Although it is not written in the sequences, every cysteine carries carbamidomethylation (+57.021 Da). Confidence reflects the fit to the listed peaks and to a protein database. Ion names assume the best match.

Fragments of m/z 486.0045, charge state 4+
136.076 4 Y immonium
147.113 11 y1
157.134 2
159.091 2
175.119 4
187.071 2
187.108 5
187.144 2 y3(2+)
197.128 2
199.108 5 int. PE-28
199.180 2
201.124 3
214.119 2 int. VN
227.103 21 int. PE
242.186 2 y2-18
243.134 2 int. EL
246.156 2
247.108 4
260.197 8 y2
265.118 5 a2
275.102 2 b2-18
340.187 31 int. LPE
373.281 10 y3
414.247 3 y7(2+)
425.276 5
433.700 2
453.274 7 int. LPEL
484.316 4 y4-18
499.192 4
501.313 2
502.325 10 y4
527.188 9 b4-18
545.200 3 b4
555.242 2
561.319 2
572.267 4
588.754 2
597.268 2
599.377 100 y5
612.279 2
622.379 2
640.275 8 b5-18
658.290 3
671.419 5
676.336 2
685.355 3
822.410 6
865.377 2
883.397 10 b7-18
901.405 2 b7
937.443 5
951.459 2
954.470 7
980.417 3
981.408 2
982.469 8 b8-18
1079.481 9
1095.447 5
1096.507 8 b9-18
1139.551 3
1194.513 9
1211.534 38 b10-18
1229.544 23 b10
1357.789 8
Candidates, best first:
1) EYDHIKDVNDLPELLK 0.99
Modifications: none
Monoisotopic mass: 1939.9891 Da
From protein: Inorganic pyrophosphatase (ppa, A0A144JA92)
Protein positions: 117-132
Taxon: Enterobacter cloacae
Measured neutral mass: 1939.989 Da
Order not fixed by the main ion series: E1-H4, I5-D7, V8-N9

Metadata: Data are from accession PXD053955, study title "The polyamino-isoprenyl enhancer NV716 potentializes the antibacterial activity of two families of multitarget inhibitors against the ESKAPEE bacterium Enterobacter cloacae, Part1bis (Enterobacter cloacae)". The specimen is from Enterobacter cloacae. Digestion of the proteins employed trypsin. Measured on Q Exactive Plus. Fragment m/z values are singly charged equivalents where a charge could be assigned, and as recorded otherwise.